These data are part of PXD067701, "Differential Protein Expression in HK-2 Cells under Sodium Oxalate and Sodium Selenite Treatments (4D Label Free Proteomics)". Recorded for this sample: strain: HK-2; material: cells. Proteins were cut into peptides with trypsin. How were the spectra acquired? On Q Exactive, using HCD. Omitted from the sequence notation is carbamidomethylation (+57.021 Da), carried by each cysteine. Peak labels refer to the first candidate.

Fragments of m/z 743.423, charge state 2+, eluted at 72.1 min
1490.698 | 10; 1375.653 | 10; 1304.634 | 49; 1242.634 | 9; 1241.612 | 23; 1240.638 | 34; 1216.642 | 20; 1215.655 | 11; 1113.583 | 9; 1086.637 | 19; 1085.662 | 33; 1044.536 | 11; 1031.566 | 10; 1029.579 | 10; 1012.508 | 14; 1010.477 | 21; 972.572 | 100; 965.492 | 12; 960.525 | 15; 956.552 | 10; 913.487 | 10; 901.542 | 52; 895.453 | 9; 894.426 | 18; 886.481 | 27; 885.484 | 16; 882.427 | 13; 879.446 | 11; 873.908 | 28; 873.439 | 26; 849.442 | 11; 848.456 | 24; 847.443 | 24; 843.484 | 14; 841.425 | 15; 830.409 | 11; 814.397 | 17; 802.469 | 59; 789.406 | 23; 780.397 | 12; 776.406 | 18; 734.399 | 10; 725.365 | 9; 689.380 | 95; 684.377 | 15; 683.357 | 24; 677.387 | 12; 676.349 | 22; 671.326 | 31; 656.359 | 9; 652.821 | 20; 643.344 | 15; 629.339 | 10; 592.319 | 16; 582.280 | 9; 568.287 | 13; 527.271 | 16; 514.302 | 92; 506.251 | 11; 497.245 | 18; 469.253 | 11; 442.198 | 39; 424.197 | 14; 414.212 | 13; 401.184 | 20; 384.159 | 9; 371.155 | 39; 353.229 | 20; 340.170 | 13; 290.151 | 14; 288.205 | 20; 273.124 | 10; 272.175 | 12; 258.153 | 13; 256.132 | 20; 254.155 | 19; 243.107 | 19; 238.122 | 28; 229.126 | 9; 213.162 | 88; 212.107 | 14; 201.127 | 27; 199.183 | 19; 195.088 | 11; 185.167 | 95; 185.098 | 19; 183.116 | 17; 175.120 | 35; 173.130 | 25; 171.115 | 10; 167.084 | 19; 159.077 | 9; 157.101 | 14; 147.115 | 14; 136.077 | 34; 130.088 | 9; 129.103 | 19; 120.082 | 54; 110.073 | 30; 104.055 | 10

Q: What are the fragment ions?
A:
mz,ion
175.120,y1 +R
592.319,y6
689.380,y7 +P
802.469,y8 +L
901.542,y9 +V
972.572,y10 +A
1085.662,y11 +L
159.077,b2 +TG
273.124,b3 +N
401.184,b4 +Q
684.377,b7 +LAV
384.159,b4-NH3
497.245,b5-NH3
568.287,b6-NH3
290.151,internal AFA
120.082,imm. F

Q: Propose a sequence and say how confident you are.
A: TGNQLAVLPAGAFAR, probability 0.99

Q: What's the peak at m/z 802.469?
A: The ion at m/z 802.469 is y8, corresponding to the last 8 residues (LPAGAFAR), charge 1+.

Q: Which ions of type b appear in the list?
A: b2, b3, b4 and b7.